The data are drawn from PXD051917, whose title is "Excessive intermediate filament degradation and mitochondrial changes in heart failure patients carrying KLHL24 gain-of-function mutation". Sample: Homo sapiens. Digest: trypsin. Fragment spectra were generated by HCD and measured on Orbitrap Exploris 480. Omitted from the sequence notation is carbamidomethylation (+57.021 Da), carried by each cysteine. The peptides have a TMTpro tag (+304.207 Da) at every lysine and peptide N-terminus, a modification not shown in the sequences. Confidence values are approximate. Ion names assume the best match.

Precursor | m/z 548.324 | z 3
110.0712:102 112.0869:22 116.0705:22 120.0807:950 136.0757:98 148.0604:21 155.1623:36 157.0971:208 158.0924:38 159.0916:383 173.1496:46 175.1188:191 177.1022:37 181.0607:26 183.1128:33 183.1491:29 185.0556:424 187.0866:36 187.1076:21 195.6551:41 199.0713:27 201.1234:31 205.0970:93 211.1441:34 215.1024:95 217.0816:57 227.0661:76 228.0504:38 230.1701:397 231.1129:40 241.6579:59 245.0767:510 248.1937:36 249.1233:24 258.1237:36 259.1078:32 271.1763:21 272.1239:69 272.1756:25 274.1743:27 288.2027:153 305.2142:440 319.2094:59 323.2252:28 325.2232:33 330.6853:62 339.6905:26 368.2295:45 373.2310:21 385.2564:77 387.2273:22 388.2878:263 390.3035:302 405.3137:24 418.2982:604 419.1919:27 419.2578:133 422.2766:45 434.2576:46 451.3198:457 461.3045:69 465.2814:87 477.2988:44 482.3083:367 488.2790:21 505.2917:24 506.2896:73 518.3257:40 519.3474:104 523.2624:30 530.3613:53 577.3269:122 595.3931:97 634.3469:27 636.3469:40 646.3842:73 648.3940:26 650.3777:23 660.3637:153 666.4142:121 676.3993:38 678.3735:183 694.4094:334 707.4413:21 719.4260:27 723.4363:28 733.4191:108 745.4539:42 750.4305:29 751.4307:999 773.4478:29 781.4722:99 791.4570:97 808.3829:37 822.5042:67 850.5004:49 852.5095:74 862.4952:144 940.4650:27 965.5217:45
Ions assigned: 175.1188 = y1 +R; 288.2027 = y2 +L; 385.2564 = y3 +P; 482.3083 = y4 +P; 241.6579 = y4++; 595.3931 = y5 +L; 781.4722 = y6 +W; 852.5095 = y7 +A; 419.2578 = b1 +N; 506.2896 = b2 +S; 577.3269 = b3 +A; 678.3735 = b4 +T; 791.4570 = b5 +L; 862.4952 = b6 +A; 158.0924 = y1-NH3; 271.1763 = y2-NH3; 368.2295 = y3-NH3; 465.2814 = y4-NH3; 488.2790 = b2-H2O; 660.3637 = b4-H2O; 773.4478 = b5-H2O; 650.3777 = a4; 112.0869 = imm. R-NH3; 159.0916 = imm. W; 305.2142 = tag ion
Proposed peptide: NSATLAWLPPLR (confidence 99%)
Molecular formula: C70[13C]7H124N18[15N]2O19; Backbone bonds with an ion: 11 of 11; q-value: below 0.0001; Protein's organism: Homo sapiens; Precursor neutral mass: 1641.950 Da
Probable co-eluting peptide: NVQVFLISGGFR [z=3] - 518.3257 = b2; 523.2624 = y5; 636.3469 = y6; 646.3842 = b3; 745.4539 = b4